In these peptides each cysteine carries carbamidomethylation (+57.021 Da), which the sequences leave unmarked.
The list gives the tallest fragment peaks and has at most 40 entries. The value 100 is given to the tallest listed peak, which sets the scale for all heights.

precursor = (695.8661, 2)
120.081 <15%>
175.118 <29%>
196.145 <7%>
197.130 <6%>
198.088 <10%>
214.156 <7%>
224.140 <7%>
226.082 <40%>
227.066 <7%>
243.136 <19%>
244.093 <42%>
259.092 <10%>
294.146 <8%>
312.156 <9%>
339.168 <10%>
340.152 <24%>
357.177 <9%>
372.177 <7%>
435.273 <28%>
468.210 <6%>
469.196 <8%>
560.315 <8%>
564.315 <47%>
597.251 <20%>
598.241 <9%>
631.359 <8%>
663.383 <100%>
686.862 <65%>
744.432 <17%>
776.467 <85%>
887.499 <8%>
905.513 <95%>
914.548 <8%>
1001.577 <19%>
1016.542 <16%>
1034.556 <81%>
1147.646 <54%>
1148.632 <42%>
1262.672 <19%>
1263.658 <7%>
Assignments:
175.118 y1 +R
435.273 y3 +FL
564.315 y4 +E
663.383 y5 +V
776.467 y6 +I
905.513 y7 +E
1034.556 y8 +E
1147.646 y9 +L
1262.672 y10 +D
244.093 b2 +QD
357.177 b3 +L
887.499 y7-H2O
1016.542 y8-H2O
226.082 b2-H2O
227.066 b2-NH3
339.168 b3-H2O
340.152 b3-NH3
468.210 b4-H2O
469.196 b4-NH3
597.251 b5-H2O
598.241 b5-NH3
686.862 prec-H2O++
243.136 int LE
259.092 int EE
372.177 int LEE
120.081 Imm-F
First choice: QDLEEIVEFLR
Match probability: 0.99
Modifications: none | Elemental formula: C62H99N15O21 | Theoretical neutral mass: 1389.7140 Da | Mass error: +2.6 ppm | Bond coverage: 9 of 10 | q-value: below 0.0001 | From protein: ATP-dependent zinc metalloprotease FtsH (ftsH, Q57BI9) | Protein positions: 167-177 | Protein's organism: Brucella abortus | Stretches of unproven order: F9-L10
Looks chimeric with: QLFSGLLASIAGGR, 2+, precursor 695.40. Ions: y6 560.315, y8 744.432, y10 914.548, y11 1001.577

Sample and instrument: Source species: Brucella abortus. Conditions of this sample: strain: 104-M; material: cells. The peptides come from proteins digested with trypsin. Acquired on Q Exactive.